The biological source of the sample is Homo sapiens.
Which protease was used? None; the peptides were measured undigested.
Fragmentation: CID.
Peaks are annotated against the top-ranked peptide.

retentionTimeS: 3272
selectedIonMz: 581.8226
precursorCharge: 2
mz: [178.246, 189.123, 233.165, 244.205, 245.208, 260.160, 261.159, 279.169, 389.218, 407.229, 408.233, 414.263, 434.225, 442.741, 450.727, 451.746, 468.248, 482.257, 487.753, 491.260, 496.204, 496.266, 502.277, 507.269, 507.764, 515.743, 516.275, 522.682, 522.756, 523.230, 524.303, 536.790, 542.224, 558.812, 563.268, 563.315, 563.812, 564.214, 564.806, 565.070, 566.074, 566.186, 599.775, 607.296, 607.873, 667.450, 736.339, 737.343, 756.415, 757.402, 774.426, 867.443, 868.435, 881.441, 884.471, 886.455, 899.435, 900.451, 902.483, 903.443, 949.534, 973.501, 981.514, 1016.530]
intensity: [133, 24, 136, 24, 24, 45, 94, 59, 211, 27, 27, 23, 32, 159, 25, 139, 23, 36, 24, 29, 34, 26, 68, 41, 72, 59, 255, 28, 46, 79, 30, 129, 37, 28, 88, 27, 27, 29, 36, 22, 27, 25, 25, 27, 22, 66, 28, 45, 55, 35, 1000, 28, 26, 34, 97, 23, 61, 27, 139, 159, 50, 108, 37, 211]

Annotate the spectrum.
| m/z | ion |
|---|---|
| 279.17 | y2 |
| 407.23 | y3 |
| 774.43 | y6 |
| 902.48 | y7 |
| 451.75 | y7^2 |
| 261.16 | b2 |
| 389.22 | b3 |
| 756.42 | b6 |
| 884.47 | b7 |
| 442.74 | b7^2 |
| 516.28 | b8^2 |
| 757.40 | y6-NH3 |
| 867.44 | b7-NH3 |
| 434.23 | b7-NH3^2 |
| 507.27 | b8-H2O^2 |
| 507.76 | b8-NH3^2 |
| 233.17 | a2 |
| 496.27 | internal QPNR |

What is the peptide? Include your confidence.
  FLQPNRQFL 99%

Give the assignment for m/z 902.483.
The peak at m/z 902.483 is assigned to y7, which represents the last 7 residues (QPNRQFL), charge 1+.

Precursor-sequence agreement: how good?
The calculated m/z is 581.8220, so the error is +1.0 ppm.